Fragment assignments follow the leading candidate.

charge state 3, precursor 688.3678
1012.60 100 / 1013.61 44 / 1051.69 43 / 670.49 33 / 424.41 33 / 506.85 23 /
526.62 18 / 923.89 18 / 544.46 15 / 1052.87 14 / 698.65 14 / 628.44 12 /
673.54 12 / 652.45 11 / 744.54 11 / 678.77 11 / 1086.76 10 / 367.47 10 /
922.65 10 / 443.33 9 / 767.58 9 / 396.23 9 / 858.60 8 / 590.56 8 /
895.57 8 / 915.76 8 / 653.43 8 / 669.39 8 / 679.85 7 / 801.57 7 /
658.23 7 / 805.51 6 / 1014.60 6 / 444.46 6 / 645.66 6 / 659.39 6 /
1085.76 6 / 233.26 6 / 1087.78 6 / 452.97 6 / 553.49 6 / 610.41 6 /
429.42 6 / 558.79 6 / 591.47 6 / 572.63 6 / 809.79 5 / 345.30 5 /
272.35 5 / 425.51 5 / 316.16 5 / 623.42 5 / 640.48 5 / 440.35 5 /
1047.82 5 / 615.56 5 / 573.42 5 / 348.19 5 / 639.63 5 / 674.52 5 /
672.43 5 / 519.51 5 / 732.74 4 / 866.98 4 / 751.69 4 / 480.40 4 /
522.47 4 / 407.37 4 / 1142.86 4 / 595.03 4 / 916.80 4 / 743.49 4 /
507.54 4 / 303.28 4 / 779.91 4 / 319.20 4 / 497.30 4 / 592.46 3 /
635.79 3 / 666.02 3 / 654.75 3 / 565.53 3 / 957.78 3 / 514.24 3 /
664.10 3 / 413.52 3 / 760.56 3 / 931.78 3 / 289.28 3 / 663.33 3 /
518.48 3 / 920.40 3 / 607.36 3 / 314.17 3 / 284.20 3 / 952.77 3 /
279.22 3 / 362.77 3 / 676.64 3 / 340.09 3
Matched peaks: 345.30 [y3]; 544.46 [y5]; 673.54 [y6]; 744.54 [y7]; 801.57 [y8]; 858.60 [y9]; 1012.60 [y11]; 506.85 [y11^2+]; 424.41 [b3]; 922.65 [b7]; 1051.69 [b8]; 526.62 [b8^2+]; 760.56 [b14^2+]; 407.37 [b3-17]; 425.51 [b3 iso1]; 674.52 [y6 iso1]; 1013.61 [y11 iso1]; 1052.87 [b8 iso1]
Putative peptide: (cam)-RPIPC(cam)KLEPGGGAEAQAVR, 65%; alternatively RPIPC(cam)K(cam)LEPGGGAEAQAVR, 5%
Localization is not certain.
Precursor neutral mass: 2062.082 Da

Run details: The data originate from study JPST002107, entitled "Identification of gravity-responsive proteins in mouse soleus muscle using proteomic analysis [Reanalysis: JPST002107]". organism=Mus musculus. Enzymatic digestion was performed using trypsin. Recorded with CID fragmentation (instrument: LTQ Orbitrap Elite). Low-resolution MS/MS; allow 0.5 m/z on fragment masses.